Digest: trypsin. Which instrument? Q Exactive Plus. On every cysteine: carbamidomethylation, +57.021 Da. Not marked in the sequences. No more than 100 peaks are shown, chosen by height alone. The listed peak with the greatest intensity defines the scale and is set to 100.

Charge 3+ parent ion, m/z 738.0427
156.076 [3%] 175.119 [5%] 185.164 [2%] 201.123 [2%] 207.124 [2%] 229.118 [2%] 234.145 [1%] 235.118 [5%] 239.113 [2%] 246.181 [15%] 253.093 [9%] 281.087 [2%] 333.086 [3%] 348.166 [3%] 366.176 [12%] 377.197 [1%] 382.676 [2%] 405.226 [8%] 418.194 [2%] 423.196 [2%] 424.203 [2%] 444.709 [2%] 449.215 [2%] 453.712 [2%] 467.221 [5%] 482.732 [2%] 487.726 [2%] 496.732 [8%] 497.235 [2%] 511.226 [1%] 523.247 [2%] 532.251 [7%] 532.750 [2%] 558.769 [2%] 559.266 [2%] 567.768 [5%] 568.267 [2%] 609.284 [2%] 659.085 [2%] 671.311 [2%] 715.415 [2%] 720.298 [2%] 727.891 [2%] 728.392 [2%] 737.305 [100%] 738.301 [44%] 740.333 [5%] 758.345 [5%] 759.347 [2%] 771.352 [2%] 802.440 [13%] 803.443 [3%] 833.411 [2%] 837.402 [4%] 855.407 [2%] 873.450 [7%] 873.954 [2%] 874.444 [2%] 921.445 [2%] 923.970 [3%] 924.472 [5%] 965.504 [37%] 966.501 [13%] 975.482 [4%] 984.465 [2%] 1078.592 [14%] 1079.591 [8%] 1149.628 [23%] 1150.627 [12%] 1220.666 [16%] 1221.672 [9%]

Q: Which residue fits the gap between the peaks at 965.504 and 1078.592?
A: The interval measures 113.088 and matches leucine or isoleucine (L/I), residue mass 113.084.

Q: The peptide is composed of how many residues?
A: 20 residues.

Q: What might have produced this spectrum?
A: IDHTGFSPHAAIYSTRPDVK, probability 99%

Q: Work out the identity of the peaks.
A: 246.18 is y2, 715.42 is y6, 802.44 is y7, 965.50 is y8, 1078.59 is y9, 1149.63 is y10, 1220.67 is y11, 727.89 is y13 2+, 873.45 is y16 2+, 923.97 is y17 2+, 229.12 is b2, 366.18 is b3, 467.22 is b4, 671.31 is b6, 758.35 is b7, 855.41 is b8, 496.73 is b9 2+, 532.25 is b10 2+, 567.77 is b11 2+, 348.17 is b3-H2O, 449.22 is b4-H2O, 740.33 is b7-H2O, 487.73 is b9-H2O 2+, 523.25 is b10-H2O 2+, 558.77 is b11-H2O 2+, 201.12 is a2, 207.12 is int. PH-CO, 235.12 is int. PH, 239.11 is int. HT, 253.09 is int. DH, 497.24 is b9 2+ 13C, 532.75 is b10 2+ 13C, 559.27 is b11-H2O 2+ 13C, 568.27 is b11 2+ 13C, 728.39 is y13 2+ 13C, 759.35 is b7 13C, 803.44 is y7 13C, 873.95 is y16 2+ 13C, 924.47 is y17 2+ 13C, 966.50 is y8 13C, 1079.59 is y9 13C, 1150.63 is y10 13C, 1221.67 is y11 13C

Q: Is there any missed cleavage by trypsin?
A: No missed cleavages.